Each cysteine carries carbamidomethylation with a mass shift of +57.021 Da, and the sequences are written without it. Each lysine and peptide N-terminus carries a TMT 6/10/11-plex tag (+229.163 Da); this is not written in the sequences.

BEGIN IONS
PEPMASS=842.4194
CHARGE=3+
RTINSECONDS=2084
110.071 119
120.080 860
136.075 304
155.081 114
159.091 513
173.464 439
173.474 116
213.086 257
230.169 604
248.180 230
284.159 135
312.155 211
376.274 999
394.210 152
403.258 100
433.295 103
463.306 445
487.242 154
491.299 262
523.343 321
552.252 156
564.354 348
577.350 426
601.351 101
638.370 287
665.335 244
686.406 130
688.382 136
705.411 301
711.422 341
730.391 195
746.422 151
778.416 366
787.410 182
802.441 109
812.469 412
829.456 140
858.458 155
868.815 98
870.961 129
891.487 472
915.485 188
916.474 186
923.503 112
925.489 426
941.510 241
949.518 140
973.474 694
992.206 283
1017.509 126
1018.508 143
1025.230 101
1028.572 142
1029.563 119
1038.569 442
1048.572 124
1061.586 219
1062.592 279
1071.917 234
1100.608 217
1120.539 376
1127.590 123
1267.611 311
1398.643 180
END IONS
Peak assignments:
376.274 y1 +K
463.306 y2 +S
564.354 y3 +T
711.422 y4 +F
812.469 y5 +T
941.510 y6 +E
1127.590 y7 +W
601.351 b4
787.410 b6 +GE
973.474 b8 +AD
1120.539 b9 +F
1267.611 b10 +F
1398.643 b11 +M
923.503 y6-H2O
120.080 imm. F
159.091 imm. W
230.169 cleaved tag
Candidate sequences:
1. AVNSGEADFFMWETFTSK: 98%
Chemical formula: C110[13C]8H171N23[15N]2O34S
Precursor mass error: +0.5 ppm
Matched intensity: 41%
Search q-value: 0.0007
Protein match: Ca3427-like PBP 2 domain-containing protein (CTHT_0050400, G0SD13)
Protein positions: 160-177
Organism: Chaetomium thermophilum
Precursor neutral mass: 2524.236 Da
Order not fixed by the main ion series: A1-S4, G5-E6, A7-D8

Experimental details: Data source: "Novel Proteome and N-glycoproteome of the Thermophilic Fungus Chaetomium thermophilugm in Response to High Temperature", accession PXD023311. Sample from Thermochaetoides thermophila. Enzymatic digestion was performed using trypsin. Fragment spectra were generated by HCD and measured on Q Exactive Plus.